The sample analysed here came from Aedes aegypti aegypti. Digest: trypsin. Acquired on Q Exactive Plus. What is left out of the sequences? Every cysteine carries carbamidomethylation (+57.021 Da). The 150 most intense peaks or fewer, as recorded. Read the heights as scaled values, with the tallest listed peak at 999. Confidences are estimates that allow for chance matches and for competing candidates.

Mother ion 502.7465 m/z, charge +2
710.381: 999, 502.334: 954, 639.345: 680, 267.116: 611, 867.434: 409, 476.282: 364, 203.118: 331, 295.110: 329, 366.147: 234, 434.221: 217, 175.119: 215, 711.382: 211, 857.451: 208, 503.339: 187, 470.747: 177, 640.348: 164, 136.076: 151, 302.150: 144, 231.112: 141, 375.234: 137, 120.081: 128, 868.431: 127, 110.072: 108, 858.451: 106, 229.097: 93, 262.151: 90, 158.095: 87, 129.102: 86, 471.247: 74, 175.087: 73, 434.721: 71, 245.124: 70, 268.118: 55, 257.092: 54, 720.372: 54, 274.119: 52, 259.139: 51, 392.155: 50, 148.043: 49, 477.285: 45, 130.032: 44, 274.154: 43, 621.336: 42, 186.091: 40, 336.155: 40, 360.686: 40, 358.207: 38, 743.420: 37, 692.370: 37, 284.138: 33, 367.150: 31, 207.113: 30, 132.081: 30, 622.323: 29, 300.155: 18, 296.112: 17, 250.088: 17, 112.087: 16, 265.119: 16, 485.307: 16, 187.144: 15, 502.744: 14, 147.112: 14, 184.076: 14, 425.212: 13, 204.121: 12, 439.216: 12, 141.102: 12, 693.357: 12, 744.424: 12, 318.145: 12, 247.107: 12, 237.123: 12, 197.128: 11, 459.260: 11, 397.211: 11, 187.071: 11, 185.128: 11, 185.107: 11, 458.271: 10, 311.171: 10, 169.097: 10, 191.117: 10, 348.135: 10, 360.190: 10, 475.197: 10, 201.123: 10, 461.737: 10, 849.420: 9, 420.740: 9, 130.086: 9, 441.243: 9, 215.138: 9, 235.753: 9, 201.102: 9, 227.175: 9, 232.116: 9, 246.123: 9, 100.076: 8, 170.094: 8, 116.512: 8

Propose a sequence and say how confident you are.
M[+15.9949]FAYTLSR (confidence 99%)

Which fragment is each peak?
112.087 (R-NH3 immonium), 120.081 (F immonium), 136.076 (Y immonium), 175.119 (y1), 187.144 (internal TL-CO), 197.128 (internal TL-H2O), 201.123 (internal LS), 215.138 (internal TL), 231.112 (b2-CH4SO), 232.116 (b2-CH4SO 13C), 237.123 (internal YT-CO), 245.124 (y2-NH3), 247.107 (internal YT-H2O), 262.151 (y2), 265.119 (internal YT), 267.116 (a2), 268.118 (a2 13C), 295.110 (b2), 296.112 (b2 13C), 302.150 (b3-CH4SO), 311.171 (y5-H2O²⁺), 318.145 (internal AYT-H2O), 336.155 (internal AYT), 348.135 (b3-H2O), 358.207 (y3-NH3), 366.147 (b3), 367.150 (b3 13C), 375.234 (y3), 458.271 (y4-H2O), 459.260 (y4-NH3), 470.747 (prec-CH4SO²⁺), 471.247 (prec-CH4SO²⁺ 13C), 476.282 (y4), 477.285 (y4 13C), 502.744 (prec²⁺), 621.336 (y5-H2O), 622.323 (y5-NH3), 639.345 (y5), 640.348 (y5 13C), 692.370 (y6-H2O), 693.357 (y6-NH3), 710.381 (y6), 711.382 (y6 13C), 857.451 (y7), 858.451 (y7 13C)